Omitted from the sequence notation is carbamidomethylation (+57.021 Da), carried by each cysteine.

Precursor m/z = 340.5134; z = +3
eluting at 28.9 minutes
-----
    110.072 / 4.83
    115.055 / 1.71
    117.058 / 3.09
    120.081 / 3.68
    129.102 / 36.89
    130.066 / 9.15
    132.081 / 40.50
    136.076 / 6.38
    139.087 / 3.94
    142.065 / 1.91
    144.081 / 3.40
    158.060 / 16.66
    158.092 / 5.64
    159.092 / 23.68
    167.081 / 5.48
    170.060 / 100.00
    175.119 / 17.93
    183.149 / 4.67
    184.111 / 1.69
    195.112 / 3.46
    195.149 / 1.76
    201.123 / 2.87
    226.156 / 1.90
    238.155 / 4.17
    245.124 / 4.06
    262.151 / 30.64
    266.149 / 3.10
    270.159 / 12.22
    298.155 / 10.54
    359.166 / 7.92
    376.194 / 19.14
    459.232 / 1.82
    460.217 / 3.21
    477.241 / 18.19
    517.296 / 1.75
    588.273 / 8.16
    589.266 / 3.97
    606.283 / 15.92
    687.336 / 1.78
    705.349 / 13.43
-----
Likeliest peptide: WKVETNSR, 99%
PTMs: none
Molecular formula: C44H70N14O14
Calculated monoisotopic mass: 1018.5196 Da
Bonds covered: 6 of 7
Order not fixed by the main ion series: W1-K2
Interpreted peaks: 175.119 is y1; 262.151 is y2; 376.194 is y3; 477.241 is y4; 606.283 is y5; 705.349 is y6; 158.092 is b2^2+; 245.124 is y2-NH3; 359.166 is y3-NH3; 459.232 is y4-H2O; 460.217 is y4-NH3; 588.273 is y5-H2O; 687.336 is y6-H2O; 298.155 is b2-NH3; 159.092 is imm. W

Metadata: Organism of origin: Homo sapiens. Proteolytic enzyme: trypsin. The peptide ions were fragmented by HCD.